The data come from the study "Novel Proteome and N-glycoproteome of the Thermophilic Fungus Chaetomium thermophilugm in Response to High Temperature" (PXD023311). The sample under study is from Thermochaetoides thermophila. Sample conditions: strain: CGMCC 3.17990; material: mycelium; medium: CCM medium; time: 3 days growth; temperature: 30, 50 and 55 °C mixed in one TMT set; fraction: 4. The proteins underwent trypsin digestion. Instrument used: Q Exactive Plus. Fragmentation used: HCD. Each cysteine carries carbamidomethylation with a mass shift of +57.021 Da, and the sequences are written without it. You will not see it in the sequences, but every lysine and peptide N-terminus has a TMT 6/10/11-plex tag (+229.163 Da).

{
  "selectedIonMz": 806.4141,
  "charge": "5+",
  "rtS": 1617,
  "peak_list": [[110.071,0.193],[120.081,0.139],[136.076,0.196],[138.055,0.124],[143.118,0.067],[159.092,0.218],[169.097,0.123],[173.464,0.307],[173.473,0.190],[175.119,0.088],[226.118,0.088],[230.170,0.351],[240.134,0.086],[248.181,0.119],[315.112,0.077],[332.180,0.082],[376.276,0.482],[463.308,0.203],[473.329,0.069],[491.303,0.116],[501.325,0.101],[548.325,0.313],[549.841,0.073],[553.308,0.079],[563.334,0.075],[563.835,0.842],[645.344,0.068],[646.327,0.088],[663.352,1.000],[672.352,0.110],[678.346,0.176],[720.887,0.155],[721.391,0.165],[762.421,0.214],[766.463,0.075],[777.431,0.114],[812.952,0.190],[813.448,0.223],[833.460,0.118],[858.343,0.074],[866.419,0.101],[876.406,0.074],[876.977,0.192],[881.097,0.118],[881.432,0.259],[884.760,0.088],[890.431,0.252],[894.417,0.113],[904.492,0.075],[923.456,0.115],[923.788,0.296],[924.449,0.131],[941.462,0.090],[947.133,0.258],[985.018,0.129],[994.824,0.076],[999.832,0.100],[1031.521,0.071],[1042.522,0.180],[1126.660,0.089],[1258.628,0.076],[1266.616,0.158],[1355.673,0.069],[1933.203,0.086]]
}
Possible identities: {"VDNNPKPGCIAQTDN[Deamidated]GGGGYGHVAWVAAVN[Deamidated]GDK": 0.80, "VDNNPKPGCIAQTDNGGGGYGHVAWVAAVN[Deamidated]GDK selected as M+1": 0.10}
From protein: N-acetylmuramoyl-L-alanine amidase (CTHT_0004320, G0RZV3)
Organism: Chaetomium thermophilum
Marked peaks, assuming the first: y1 (376.276); y2 (491.303); y3 (548.325); y4 (663.352); y4^2+ (332.180); y5 (762.421); y6 (833.460); y7 (904.492); b4 (672.352); b6 (1126.660); b6^2+ (563.835); b9^2+ (720.887); b10^2+ (777.431); b11^2+ (812.952); b12^2+ (876.977); b14^2+ (985.018); b15^2+ (1042.522); b21^2+ (1266.616); b22^3+ (890.431); b23^3+ (923.456); b24^3+ (947.133); y4-18 (645.344); y4-17 (646.327); internal-PGC (315.112); Imm-H (110.071); Imm-Y (136.076); Imm-W (159.092); whole tag (230.170); b9^2+ M+1 (721.391); b11^2+ M+1 (813.448); b23^3+ M+1 (923.788)